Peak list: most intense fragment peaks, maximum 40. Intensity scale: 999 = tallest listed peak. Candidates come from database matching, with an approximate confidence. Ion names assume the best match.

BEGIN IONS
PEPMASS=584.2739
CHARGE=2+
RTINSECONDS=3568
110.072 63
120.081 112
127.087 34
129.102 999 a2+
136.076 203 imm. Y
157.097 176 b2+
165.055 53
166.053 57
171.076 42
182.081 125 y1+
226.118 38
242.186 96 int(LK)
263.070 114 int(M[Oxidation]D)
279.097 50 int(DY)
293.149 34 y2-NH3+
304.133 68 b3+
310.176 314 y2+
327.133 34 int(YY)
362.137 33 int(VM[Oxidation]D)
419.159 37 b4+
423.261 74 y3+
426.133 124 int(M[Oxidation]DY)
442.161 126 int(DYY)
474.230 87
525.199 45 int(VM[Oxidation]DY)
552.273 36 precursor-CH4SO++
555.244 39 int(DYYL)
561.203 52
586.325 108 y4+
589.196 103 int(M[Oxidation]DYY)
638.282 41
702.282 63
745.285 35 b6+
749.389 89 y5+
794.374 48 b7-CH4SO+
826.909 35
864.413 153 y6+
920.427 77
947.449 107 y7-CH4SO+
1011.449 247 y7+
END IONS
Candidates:
* GVM[Oxidation]DYYLKY (confidence 0.99)
PTMs: oxidation on M3 | Calculated mass: 1166.5318 Da | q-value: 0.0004 | From protein: Zinc finger and BTB domain-containing protein 7A (ZBTB7A, O95365) | Order not shown by the fragments: G1-V2

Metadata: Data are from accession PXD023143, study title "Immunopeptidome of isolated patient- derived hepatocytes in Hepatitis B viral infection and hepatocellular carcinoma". This one is from Homo sapiens. Sample details: extract: HLA-I bound peptides (immunoprecipitation). Peptides analyzed as is, no protease digest. Fragmentation was carried out by HCD, with Orbitrap Fusion Lumos as the instrument.